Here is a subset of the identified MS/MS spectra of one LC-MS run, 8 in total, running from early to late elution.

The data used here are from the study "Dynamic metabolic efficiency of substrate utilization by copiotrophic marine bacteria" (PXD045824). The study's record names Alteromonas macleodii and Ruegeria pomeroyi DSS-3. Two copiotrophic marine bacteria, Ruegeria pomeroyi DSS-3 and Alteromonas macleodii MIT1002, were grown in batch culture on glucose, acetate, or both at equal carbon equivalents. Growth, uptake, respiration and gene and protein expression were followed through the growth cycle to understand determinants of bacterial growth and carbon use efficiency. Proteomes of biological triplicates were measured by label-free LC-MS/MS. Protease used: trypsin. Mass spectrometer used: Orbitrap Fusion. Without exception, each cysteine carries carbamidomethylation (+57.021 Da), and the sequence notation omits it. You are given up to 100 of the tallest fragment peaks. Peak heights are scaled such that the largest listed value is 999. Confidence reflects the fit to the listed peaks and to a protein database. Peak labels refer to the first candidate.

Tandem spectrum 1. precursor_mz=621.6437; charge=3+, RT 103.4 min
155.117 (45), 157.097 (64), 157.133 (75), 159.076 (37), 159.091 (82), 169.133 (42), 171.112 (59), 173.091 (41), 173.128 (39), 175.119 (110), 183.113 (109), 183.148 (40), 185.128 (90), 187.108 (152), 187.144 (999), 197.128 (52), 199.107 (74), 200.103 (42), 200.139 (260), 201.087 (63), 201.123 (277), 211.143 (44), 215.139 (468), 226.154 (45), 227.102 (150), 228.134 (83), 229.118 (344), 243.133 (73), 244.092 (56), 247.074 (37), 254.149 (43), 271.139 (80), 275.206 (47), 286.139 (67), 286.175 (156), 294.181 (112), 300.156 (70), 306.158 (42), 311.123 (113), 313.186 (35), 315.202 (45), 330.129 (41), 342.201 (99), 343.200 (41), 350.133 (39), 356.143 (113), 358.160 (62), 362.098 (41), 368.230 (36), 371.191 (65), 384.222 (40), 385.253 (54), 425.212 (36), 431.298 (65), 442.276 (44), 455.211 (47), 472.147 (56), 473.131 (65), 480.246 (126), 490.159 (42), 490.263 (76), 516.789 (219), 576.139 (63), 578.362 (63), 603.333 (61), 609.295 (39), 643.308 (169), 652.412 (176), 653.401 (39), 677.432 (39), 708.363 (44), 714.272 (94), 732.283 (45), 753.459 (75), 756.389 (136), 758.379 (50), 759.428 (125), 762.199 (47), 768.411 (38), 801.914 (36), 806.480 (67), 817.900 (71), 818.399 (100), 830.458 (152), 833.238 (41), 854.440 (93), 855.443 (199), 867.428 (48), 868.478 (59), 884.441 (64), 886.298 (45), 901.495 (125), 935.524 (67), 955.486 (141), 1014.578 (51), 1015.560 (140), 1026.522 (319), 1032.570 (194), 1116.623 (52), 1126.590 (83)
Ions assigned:
  275.206 y2
  431.298 y4
  578.362 y5
  677.432 y6
  806.480 y7
  935.524 y8
  1032.570 y9
  516.789 y9++
  244.092 b2
  490.159 b4
  732.283 b6
  1014.578 y9-H2O
  1015.560 y9-NH3
  801.914 y14-NH3++
  472.147 b4-H2O
  473.131 b4-NH3
  714.272 b6-H2O
Candidate: QDMDIEVPEEVFGVKK (fairly high)

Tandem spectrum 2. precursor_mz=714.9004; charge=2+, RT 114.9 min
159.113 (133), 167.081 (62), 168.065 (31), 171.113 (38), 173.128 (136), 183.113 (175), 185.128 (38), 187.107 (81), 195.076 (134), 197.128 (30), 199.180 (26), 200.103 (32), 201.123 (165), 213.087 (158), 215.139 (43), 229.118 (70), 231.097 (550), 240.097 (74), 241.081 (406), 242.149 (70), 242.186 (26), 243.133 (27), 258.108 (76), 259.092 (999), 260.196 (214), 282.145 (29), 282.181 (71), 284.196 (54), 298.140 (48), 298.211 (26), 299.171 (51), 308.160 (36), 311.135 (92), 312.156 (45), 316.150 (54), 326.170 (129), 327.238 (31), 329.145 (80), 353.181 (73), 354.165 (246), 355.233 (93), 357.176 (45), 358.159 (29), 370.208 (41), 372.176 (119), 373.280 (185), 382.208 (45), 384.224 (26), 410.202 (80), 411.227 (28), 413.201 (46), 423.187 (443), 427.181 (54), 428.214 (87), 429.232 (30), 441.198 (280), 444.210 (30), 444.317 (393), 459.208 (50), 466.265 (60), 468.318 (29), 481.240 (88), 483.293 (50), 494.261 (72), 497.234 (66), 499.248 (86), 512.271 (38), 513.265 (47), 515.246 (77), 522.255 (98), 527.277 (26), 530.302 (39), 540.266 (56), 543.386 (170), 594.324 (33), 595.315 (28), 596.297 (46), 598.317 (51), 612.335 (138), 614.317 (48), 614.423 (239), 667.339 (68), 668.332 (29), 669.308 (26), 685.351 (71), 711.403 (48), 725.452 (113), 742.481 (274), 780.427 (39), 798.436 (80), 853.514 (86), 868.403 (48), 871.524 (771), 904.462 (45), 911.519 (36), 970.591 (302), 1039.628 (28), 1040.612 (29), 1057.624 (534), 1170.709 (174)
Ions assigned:
  260.196 y2
  373.280 y3
  444.317 y4
  543.386 y5
  614.423 y6
  742.481 y7
  871.524 y8
  970.591 y9
  1057.624 y10
  1170.709 y11
  259.092 b2
  372.176 b3
  459.208 b4
  242.186 y2-H2O
  725.452 y7-NH3
  853.514 y8-H2O
  241.081 b2-H2O
  354.165 b3-H2O
  441.198 b4-H2O
  540.266 b5-H2O
  669.308 b6-H2O
  868.403 b8-H2O
  231.097 a2
  159.113 int SV-CO
  171.113 int AV
  173.128 int LS-CO
  183.113 int LS-H2O
  185.128 int AL
  187.107 int SV
  200.103 int QA
  201.123 int LS
  215.139 int EL-CO
  229.118 int VE
  240.097 int EQ-H2O
  242.149 int AVA
  243.133 int EL
  258.108 int EQ
  284.196 int VAL
  298.140 int SVE-H2O
  298.211 int ALI
  299.171 int QAV
  311.135 int EQA-H2O
  316.150 int SVE
  329.145 int EQA
  355.233 int AVAL
  357.176 int VEQ
  370.208 int QAVA
  428.214 int VEQA
  429.232 int ELSV
  444.210 int SVEQ
Candidate: EELSVEQAVALIK (high)

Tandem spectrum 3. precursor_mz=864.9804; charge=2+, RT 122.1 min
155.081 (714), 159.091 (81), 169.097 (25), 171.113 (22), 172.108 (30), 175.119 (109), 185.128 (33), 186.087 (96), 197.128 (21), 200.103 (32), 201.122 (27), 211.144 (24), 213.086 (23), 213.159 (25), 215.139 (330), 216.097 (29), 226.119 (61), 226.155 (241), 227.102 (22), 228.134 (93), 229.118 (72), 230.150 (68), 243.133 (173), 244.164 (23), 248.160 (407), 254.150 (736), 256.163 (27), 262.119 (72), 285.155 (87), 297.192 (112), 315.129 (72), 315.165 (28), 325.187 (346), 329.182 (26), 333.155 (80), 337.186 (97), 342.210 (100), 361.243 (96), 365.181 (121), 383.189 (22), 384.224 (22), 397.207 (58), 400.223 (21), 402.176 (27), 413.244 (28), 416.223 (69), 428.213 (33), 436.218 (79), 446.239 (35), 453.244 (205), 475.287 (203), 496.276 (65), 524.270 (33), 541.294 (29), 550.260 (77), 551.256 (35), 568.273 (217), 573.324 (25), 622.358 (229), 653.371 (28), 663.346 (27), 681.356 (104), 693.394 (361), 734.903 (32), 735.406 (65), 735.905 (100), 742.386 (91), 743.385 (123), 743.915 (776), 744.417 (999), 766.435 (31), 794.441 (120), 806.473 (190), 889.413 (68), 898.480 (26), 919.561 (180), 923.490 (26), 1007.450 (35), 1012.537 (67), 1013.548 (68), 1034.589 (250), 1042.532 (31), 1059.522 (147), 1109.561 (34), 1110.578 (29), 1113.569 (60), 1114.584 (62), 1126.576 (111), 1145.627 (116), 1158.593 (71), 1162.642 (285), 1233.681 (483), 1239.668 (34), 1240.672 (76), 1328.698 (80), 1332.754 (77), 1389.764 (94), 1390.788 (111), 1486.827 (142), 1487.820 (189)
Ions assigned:
  248.160 y2
  361.243 y3
  475.287 y4
  622.358 y5
  693.394 y6
  806.473 y7
  919.561 y8
  1034.589 y9
  1162.642 y10
  1233.681 y11
  1332.754 y12
  1389.764 y13
  1486.827 y14
  743.915 y14++
  243.133 b2
  397.207 b4
  496.276 b5
  923.490 b9
  230.150 y2-H2O
  1145.627 y10-NH3
  734.903 y14-H2O++
  735.406 y14-NH3++
  215.139 a2
  228.134 int GVA
  254.150 int PGV
  315.129 int AQD
  325.187 int PGVA
  329.182 int NIT
  333.155 int AFN
  383.189 int EPGV
  428.213 int AQDL
  446.239 int LAFN
  453.244 int PGVAQ
  568.273 int PGVAQD
  735.905 y14-NH3++ iso1
  744.417 y14++ iso1
  1487.820 y14 iso1
Candidate: LEPGVAQDLLAFNITK (high)

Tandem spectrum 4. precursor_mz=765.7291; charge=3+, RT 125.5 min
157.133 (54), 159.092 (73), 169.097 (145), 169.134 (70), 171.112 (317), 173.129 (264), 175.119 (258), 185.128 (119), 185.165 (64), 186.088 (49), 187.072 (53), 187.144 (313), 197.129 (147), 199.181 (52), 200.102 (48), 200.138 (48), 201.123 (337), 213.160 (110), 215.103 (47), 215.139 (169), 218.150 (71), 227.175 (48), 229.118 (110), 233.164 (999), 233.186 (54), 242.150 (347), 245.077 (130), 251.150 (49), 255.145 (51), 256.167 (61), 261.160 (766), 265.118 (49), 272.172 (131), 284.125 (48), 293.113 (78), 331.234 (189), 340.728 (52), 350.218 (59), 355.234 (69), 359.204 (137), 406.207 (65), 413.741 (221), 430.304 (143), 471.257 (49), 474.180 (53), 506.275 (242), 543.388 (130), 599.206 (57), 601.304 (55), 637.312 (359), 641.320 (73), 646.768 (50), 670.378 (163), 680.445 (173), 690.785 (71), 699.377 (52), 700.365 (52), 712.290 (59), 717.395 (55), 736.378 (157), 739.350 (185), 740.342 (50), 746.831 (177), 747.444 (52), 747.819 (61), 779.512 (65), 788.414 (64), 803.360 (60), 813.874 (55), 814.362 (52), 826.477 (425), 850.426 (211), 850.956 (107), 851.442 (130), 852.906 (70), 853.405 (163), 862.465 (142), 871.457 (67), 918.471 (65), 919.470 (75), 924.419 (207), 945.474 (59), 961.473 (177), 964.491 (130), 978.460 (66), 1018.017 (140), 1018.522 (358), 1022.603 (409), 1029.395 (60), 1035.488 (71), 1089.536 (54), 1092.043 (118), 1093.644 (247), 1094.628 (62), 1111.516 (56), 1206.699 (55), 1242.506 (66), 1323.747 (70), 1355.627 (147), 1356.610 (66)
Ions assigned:
  218.150 y2
  331.234 y3
  430.304 y4
  543.388 y5
  680.445 y6
  340.728 y6++
  779.512 y7
  1323.747 y12
  788.414 y14++
  961.473 y18++
  641.320 y18+++
  1018.017 y19++
  261.160 b2
  200.138 y2-H2O
  201.123 y2-NH3
  233.164 a2
  350.218 int IVH
Candidate: IFISSGDHDMADNIVHLVLAK (high)
Probable co-eluting peptide: VAALLSGDVDFIAPVPPTDLKR, charge 3, m/z 765.43; its peaks: b2 171.112, y1 175.119, b3 242.150, b4 355.234, y7 826.477, y9 1022.603

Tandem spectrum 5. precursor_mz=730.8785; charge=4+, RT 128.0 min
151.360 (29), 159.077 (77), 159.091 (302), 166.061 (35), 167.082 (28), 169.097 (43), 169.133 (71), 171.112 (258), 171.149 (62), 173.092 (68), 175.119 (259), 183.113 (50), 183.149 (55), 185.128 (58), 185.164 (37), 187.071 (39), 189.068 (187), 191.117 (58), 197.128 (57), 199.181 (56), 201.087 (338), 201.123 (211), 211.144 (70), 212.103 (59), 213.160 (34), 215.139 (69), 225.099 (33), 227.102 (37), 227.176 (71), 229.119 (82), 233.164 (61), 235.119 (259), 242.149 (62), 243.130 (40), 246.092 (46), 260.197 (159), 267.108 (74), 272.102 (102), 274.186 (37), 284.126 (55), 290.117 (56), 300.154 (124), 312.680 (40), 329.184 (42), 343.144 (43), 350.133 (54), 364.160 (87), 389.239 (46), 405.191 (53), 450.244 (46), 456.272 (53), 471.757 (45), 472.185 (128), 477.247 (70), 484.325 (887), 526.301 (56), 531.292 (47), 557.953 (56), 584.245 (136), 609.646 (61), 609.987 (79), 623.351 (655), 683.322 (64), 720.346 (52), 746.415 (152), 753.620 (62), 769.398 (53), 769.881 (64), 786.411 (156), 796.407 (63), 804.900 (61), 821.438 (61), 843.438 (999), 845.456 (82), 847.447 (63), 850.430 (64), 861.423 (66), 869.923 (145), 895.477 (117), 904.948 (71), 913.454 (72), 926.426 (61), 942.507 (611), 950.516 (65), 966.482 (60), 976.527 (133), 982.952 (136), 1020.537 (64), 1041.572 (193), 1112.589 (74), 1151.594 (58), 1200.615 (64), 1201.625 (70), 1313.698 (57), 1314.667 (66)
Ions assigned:
  260.197 y2
  389.239 y3
  526.301 y4
  623.351 y5
  786.411 y6
  843.438 y7
  942.507 y8
  471.757 y8++
  1041.572 y9
  189.068 b2
  290.117 b3
  769.398 b16++
  804.900 b17++
  904.948 b19++
  272.102 b3-H2O
  343.144 b4-H2O
  472.185 b5-H2O
  242.149 int AAV
  300.154 int AEV
  364.160 int PHE
  477.247 int PHEI
Candidate: MGTAEVESALVAHAAVAEAAVVGYPHEIK (fairly high)

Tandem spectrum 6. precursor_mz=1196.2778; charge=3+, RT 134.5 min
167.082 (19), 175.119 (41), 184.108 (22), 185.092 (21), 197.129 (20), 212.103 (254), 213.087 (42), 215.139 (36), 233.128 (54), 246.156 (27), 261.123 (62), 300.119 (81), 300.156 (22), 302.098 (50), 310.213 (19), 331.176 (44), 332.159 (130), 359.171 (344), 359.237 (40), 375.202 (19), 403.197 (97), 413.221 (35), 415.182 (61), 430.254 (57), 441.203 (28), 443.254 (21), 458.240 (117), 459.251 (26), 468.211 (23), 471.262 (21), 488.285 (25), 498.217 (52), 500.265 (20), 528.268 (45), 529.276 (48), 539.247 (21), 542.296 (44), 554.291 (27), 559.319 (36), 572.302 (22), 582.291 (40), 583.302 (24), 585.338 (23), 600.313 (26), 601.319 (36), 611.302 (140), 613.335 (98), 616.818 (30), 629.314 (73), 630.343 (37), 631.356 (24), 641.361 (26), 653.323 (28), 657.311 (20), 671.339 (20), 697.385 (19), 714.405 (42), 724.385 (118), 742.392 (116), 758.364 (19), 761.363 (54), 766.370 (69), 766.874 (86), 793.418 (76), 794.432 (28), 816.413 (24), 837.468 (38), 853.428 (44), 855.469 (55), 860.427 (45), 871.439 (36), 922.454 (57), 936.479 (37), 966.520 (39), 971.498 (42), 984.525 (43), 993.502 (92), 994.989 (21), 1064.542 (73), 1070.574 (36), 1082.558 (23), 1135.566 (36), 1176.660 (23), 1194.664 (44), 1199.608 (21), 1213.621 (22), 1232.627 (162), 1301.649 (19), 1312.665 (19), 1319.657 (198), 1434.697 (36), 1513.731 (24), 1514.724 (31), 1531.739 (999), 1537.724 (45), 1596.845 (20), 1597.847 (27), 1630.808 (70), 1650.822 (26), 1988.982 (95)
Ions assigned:
  175.119 y1
  246.156 y2
  359.237 y3
  488.285 y4
  215.139 b2
  443.254 b4
  572.302 b5
  629.314 b6
  742.392 b7
  855.469 b8
  984.525 b9
  1194.664 b11
  1596.845 b15
  471.262 y4-NH3
  641.361 y6-NH3
  758.364 y15-H2O++
  197.129 b2-H2O
  310.213 b3-H2O
  554.291 b5-H2O
  611.302 b6-H2O
  724.385 b7-H2O
  837.468 b8-H2O
  966.520 b9-H2O
  1176.660 b11-H2O
  601.319 a6
  714.405 a7
  1597.847 b15 iso1
Candidate: ITIDEGIIEPLPYAAPNFVPDSAAAAEYAVEIAR (fairly high)

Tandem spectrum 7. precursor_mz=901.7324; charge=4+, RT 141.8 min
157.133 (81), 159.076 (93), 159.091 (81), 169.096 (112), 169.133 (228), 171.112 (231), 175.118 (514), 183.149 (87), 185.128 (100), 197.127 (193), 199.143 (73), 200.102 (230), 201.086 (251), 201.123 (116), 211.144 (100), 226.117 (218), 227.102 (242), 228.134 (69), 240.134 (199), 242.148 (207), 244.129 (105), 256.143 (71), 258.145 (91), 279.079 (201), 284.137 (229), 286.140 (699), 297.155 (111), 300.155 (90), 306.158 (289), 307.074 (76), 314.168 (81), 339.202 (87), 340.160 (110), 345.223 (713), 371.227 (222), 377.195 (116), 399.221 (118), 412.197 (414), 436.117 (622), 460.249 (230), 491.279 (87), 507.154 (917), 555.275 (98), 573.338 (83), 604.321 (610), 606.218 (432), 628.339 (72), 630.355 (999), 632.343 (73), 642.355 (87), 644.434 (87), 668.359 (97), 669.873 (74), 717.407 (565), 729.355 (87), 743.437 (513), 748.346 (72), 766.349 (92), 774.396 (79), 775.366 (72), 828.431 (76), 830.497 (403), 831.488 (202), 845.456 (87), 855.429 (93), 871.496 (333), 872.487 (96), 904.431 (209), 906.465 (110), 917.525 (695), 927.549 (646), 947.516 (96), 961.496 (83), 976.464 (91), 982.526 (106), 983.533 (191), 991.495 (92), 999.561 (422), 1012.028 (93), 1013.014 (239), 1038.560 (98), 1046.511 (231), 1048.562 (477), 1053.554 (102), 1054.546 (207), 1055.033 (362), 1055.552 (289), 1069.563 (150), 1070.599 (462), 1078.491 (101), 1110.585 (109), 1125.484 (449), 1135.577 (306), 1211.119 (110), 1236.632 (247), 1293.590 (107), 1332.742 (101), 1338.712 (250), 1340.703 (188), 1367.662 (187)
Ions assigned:
  175.118 y1
  345.223 y3
  460.249 y4
  573.338 y5
  630.355 y6
  743.437 y7
  871.496 y8
  999.561 y9
  1070.599 y10
  1340.703 y25++
  171.112 b2
  286.140 b3
  399.221 b4
  906.465 b17++
  1054.546 b20++
  1211.119 b23++
  982.526 y9-NH3
  491.279 y9-H2O++
  1053.554 y10-NH3
  258.145 a3
  371.227 a4
  240.134 int APA
  297.155 int PAQ
  300.155 int ADL
  314.168 int LAE
  339.202 int LPQ
  340.160 int PQN
Candidate: VADLPQNSVTSFDLRPAPAQLAEIAQQLGLDGLR (fairly high)

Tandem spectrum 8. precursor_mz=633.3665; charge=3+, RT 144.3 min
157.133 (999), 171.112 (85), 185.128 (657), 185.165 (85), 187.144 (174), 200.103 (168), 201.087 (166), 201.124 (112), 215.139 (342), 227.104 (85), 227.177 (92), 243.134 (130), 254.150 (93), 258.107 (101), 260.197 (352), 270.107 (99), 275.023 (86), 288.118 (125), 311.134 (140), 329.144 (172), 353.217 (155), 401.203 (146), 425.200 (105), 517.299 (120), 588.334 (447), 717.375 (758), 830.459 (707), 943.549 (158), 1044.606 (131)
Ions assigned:
  260.197 y2
  517.299 y4
  588.334 y5
  717.375 y6
  830.459 y7
  943.549 y8
  1044.606 y9
  185.128 b2
  157.133 a2
  171.112 int GL
  187.144 int LT-CO
  200.103 int AQ
  201.087 int AE
  201.124 int SI
  215.139 int LT
  227.177 int LL
  243.134 int LE
  258.107 int QE
  270.107 int AES-H2O
  288.118 int AES
  311.134 int EAQ-H2O
  329.144 int EAQ
  401.203 int LAES
Candidate: ALAESIVGLTLLEAQELK (fairly high)